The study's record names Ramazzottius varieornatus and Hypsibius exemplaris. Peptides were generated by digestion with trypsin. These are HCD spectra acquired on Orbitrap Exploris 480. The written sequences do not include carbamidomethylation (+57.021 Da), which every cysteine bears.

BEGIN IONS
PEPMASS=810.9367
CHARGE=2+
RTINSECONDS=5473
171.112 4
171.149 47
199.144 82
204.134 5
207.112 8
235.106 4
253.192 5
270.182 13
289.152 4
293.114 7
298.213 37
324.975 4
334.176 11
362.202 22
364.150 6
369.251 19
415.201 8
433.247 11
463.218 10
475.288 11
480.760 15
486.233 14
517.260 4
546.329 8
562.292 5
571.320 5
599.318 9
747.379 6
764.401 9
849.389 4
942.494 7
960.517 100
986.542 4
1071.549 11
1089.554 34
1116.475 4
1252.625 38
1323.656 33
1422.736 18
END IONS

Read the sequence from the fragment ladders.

At charge 2+, a precursor m/z of 810.9367 gives a neutral mass of 1619.859 Da.

y series, read from the C-terminus, starting from water plus a proton (19.018):
y2 204.134: +185.116 = a gap that fits G + K (order open)
y4 362.202: +158.068 = a gap that fits A + S, or G + T (order open)
y5 475.288: +113.086 = L/I
y6 546.329: +71.041 = A
y? 764.401: +218.072 = a gap that fits A + M(+15.99), or M + S (order open)
y? 960.517: +196.116 = a gap that fits P + V (order open)
y? 1089.554: +129.037 = E
y? 1252.625: +163.071 = Y
y? 1323.656: +71.031 = A
y? 1422.736: +99.080 = V
End of the y ladder to MH+: 198.13 = possibly V + V

Start at 1.007 (a proton) and follow the b series from the N-terminus:
b2 199.144: +198.137 = possibly V + V
b3 298.213: +99.069 = V
b4 369.251: +71.038 = A

Together the steps give (198.137 Da)VAYE(196.116 Da)(218.072 Da)AL(158.068 Da)(185.116 Da), with each open stretch written as its mass. L = Leu or Ile.

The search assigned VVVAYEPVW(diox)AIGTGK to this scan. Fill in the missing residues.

The gap of 198.137 is VV, calculated 198.137.
The gap of 196.116 is PV, calculated 196.121.
The gap of 218.072 is W(diox), calculated 218.069.
The gap of 158.068 is GT, calculated 158.069.
The gap of 185.116 is GK, calculated 185.116.
The whole peptide comes to 1619.856 Da, against 1619.859 measured.

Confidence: 90%
Labelled peaks: 204.134 [y2+], 362.202 [y4+], 475.288 [y5+], 546.329 [y6+], 764.401 [y7+], 960.517 [y9+], 480.760 [y9++], 1089.554 [y10+], 1252.625 [y11+], 1323.656 [y12+], 1422.736 [y13+], 199.144 [b2+], 298.213 [b3+], 369.251 [b4+], 747.379 [y7-NH3+], 942.494 [y9-H2O+], 1071.549 [y10-H2O+], 171.149 [a2+], 171.112 [internal-VA], 207.112 [internal-AY-CO], 235.106 [internal-AY], 270.182 [internal-VVA], 293.114 [internal-YE], 334.176 [internal-VAY], 364.150 [internal-AYE], 415.201 [internal-PVW(diox)], 433.247 [internal-VVAY], 463.218 [internal-VAYE], 486.233 [internal-PVW(diox)A], 599.318 [internal-PVW(diox)AI]